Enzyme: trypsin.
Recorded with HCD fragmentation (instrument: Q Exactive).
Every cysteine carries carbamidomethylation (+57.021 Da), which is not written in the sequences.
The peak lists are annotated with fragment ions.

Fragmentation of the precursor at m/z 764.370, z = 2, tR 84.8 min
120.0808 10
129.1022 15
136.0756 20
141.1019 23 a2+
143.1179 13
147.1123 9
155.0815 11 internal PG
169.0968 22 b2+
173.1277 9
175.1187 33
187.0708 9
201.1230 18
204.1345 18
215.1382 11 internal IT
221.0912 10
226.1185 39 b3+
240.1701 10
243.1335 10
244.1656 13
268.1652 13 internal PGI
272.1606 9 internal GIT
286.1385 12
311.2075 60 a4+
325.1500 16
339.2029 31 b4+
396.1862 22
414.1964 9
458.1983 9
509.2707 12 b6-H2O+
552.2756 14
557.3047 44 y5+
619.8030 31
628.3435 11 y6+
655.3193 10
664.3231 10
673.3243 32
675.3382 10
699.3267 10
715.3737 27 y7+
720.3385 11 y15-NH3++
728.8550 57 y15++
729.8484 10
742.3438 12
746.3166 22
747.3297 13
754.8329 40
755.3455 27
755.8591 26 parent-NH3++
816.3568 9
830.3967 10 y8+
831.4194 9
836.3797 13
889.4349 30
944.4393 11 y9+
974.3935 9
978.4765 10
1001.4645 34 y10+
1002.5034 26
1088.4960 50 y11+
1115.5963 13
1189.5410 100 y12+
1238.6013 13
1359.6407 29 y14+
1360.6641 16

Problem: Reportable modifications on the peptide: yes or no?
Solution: No, none.

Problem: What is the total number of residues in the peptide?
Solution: The peptide is 16 residues long.

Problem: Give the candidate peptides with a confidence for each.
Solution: APGITSGNDSAPLRGD, confident

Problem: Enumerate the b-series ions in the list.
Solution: b2, b3 and b4.

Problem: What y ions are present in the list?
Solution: y5, y6, y7, y8, y9, y10, y11, y12, y14 and y15.

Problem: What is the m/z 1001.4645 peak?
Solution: The annotation at m/z 1001.4645 is y10+, which stands for the last 10 residues (GNDSAPLRGD), charge 1+.

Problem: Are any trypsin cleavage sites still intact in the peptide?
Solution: 1: after R14.